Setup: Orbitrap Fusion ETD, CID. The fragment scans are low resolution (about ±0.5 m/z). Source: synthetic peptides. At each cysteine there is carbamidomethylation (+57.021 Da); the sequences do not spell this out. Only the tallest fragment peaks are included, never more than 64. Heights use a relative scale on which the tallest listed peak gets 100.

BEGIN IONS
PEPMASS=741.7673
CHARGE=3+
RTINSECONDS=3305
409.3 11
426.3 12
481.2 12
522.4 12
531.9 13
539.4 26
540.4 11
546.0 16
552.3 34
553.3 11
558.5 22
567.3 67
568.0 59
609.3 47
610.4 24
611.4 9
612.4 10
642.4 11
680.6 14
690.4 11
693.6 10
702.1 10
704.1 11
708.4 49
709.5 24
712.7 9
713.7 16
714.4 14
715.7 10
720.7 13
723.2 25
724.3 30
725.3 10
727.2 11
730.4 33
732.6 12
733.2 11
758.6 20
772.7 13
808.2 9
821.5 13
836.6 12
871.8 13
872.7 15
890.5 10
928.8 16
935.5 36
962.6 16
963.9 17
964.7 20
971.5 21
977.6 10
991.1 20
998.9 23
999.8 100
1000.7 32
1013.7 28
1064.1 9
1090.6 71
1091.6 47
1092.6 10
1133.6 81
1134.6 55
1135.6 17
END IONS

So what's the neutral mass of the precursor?
2222.280 Da, found by subtracting 1.00728 from the m/z and multiplying the difference by 3.

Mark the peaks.
m/z 409.3: y3+ +FSR
m/z 522.4: y4+ +L
m/z 609.3: y5+ +S
m/z 708.4: y6+ +V
m/z 821.5: y7+ +L
m/z 935.5: y8+ +N
m/z 1133.6: y10+ +PT
m/z 567.3: y10++
m/z 724.3: y13++ +ISI
m/z 772.7: y14++ +P
m/z 836.6: y15++ +K
m/z 928.8: y17++ +LA
m/z 999.8: y19++ +AA
m/z 1064.1: y20++ +Q
m/z 481.2: b5+
m/z 552.3: b6+ +A
m/z 890.5: b9+ +KPI
m/z 977.6: b10+ +S
m/z 1090.6: b11+ +I
m/z 546.0: b11++
m/z 702.1: b14++ +PTN
m/z 758.6: b15++ +L
m/z 808.2: b16++ +V
m/z 690.4: y6-H2O+
m/z 553.3: b6+ isotope
m/z 610.4: y5+ isotope
m/z 709.5: y6+ isotope
m/z 1091.6: b11+ isotope
m/z 1134.6: y10+ isotope

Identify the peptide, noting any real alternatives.
  PQAALAKPISIPTNLVSLFSR, firm

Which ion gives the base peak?
At m/z 999.8: y19++, corresponding to the last 19 residues (AALAKPISIPTNLVSLFSR), charge 2+.

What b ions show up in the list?
b5, b6, b9, b10, b11, b14, b15 and b16.

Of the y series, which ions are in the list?
y3, y4, y5, y6, y7, y8, y10, y13, y14, y15, y17, y19 and y20.